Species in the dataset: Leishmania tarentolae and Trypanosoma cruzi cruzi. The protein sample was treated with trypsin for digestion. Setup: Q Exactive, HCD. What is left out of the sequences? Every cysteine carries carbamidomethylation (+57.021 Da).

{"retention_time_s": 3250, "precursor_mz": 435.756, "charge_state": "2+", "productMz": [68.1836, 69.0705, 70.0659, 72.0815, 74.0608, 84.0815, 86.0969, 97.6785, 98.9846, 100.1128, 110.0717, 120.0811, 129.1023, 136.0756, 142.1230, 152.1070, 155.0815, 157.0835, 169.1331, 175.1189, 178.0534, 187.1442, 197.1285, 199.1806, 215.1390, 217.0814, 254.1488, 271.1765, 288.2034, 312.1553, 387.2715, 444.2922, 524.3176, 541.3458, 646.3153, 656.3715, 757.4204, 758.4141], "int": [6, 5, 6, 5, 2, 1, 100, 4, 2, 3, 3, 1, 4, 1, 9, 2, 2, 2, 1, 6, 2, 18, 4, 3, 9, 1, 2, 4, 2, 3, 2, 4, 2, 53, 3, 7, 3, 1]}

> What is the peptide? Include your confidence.
ITDPGVIR
Conf.: 99%

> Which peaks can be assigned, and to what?
175.12 -> y1; 288.20 -> y2; 387.27 -> y3; 444.29 -> y4; 541.35 -> y5; 271.18 -> y5^2; 656.37 -> y6; 757.42 -> y7; 215.14 -> b2; 524.32 -> y5-NH3; 197.13 -> b2-H2O; 312.16 -> b3-H2O; 187.14 -> a2; 155.08 -> internal PG; 217.08 -> internal TD; 254.15 -> internal PGV; 70.07 -> imm P; 72.08 -> imm V; 74.06 -> imm T; 86.10 -> imm L/I